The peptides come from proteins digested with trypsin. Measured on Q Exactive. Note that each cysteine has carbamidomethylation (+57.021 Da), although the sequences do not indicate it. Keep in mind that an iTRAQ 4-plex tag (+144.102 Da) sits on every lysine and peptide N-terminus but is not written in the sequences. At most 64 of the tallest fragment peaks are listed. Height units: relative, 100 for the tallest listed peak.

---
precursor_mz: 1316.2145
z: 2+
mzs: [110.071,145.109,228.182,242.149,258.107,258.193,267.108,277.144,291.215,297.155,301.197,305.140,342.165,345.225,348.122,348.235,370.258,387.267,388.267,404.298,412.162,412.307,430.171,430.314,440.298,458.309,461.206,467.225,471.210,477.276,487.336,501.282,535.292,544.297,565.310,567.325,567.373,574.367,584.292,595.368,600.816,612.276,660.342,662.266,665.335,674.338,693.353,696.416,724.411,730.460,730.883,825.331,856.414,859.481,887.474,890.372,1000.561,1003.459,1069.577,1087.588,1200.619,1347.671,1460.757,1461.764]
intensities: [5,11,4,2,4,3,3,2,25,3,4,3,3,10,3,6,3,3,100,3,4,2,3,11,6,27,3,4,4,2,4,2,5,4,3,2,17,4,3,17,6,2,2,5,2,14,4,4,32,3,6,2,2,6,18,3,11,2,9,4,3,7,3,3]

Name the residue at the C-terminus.
The residue is lysine (K).

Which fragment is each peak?
291.22: y(1) +K
388.27: y(2) +P
487.34: y(3) +V
574.37: y(4) +S
730.46: y(6) +GV
258.19: b(1) +L
345.23: b(2) +S
458.31: b(3) +L
595.37: b(4) +H
724.41: b(5) +E
887.47: b(6) +Y
1000.56: b(7) +L
1087.59: b(8) +S
1347.67: b(10) +ME
674.34: b(10)^2+
1460.76: b(11) +L
730.88: b(11)^2+
370.26: y(2)-H2O
440.30: b(3)-H2O
1069.58: b(8)-H2O
1200.62: b(9)-H2O
665.34: b(10)-H2O^2+
430.31: a(3)
567.37: a(4)
696.42: a(5)
859.48: a(6)
242.15: internal LQ
258.11: internal QE
267.11: internal HE
348.12: internal SME
412.16: internal HEY-H2O
430.17: internal HEY
461.21: internal LSME
467.23: internal SLHE
110.07: imm(H)
145.11: whole tag
1461.76: b(11) 13C

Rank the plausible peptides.
LSLHEYLSMELLQEAGVSVPK
Probability correct: 99%

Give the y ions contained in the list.
y1, y2, y3, y4 and y6.